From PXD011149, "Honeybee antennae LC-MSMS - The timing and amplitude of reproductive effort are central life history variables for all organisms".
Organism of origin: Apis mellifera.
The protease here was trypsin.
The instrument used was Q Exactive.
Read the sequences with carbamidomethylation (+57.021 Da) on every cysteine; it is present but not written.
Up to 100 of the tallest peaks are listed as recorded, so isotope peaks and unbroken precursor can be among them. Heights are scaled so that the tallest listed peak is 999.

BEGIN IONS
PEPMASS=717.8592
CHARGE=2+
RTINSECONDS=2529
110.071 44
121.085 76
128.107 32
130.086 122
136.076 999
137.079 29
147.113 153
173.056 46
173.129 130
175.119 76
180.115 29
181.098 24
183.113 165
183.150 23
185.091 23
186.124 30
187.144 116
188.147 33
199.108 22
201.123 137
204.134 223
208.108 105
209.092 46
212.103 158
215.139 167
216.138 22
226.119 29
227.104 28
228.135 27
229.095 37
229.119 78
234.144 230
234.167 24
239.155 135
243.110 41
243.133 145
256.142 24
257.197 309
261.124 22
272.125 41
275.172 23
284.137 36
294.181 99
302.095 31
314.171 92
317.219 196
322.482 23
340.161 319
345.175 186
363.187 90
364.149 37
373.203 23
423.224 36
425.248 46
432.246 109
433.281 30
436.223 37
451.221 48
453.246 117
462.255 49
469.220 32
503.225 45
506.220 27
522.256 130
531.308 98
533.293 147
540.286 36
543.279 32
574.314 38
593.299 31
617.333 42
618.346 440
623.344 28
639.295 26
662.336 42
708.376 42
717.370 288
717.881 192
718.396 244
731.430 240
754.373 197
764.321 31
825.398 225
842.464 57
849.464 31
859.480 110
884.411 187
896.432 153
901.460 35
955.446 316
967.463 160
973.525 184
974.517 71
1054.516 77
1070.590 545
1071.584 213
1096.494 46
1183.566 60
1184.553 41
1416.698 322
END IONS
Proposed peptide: QPLEAAYEAVESK [0.99]
Modified residues: none; Calculated mass: 1433.7038 Da; Precursor mass error: +0.0 ppm; Cleavages seen: 10 of 12; Protein's organism: Apis mellifera; Observed mass: 1433.704 Da
Fragment matches:
130.086 y1-NH3
136.076 Imm-Y
137.079 Imm-Y+i
147.113 y1
208.108 b2-H2O
209.092 b2-NH3
216.138 y2-H2O
226.119 b2
234.144 y2
272.125 internal EAA
314.171 internal LEA
345.175 y3-H2O
363.187 y3
364.149 internal AYE
451.221 b4-NH3
462.255 y4
522.256 b5-NH3
533.293 y5
593.299 b6-NH3
662.336 y6
825.398 y7
884.411 b8-H2O
896.432 y8
955.446 b9-H2O
967.463 y9
1054.516 b10-H2O
1183.566 b11-H2O
1184.553 b11-NH3
Likely also present: VTYPNQISVDIGK [z=2] - b2 201.123, y2 204.134, y3 317.219, y4 432.246, y6 618.346, y7 731.430, y9 973.525